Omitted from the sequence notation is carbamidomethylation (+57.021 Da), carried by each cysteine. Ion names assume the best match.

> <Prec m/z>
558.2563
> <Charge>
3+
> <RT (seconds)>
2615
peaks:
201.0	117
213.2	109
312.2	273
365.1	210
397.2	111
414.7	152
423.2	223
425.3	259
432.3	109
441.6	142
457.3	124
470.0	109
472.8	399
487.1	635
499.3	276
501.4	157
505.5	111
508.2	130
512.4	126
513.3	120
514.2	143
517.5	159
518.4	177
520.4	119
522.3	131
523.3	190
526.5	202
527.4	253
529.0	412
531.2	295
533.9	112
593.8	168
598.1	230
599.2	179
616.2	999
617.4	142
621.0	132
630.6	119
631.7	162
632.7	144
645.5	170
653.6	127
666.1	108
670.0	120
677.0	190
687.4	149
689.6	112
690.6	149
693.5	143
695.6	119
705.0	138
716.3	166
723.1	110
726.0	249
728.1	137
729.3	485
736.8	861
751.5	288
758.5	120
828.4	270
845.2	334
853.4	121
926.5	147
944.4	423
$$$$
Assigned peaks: y5 = 616.2, y13^2 = 736.8, y4 = 487.1, y6 = 729.3, b9 = 944.4, y9^2 = 529.0, b9^2 = 472.8, b8 = 845.2, y7 = 828.4, b8^2 = 423.2, b11^2 = 593.8, b7 = 716.3, y12^2 = 693.5, b2 = 201.0, y2 = 213.2
First choice: SISNSQVEVLENCGH, 0.99
Modified residues: only the fixed ones; Elemental formula: C67H109N21O27S; Calculated monoisotopic mass: 1671.7522 Da; Precursor mass error: -3.1 ppm; Explained intensity: 42%; Bond coverage: 9 of 14; Protein match: Monoacylglycerol lipase ABHD6 (Abhd6, Q8R2Y0); Residues: 292-306; Organism: Mus musculus

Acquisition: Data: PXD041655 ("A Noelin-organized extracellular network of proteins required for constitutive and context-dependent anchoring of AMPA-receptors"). The study covers Mus musculus and Rattus norvegicus. Peptides were produced with trypsin as the protease. Precursor fragmentation: CID. Fragment tolerance: 0.5 m/z.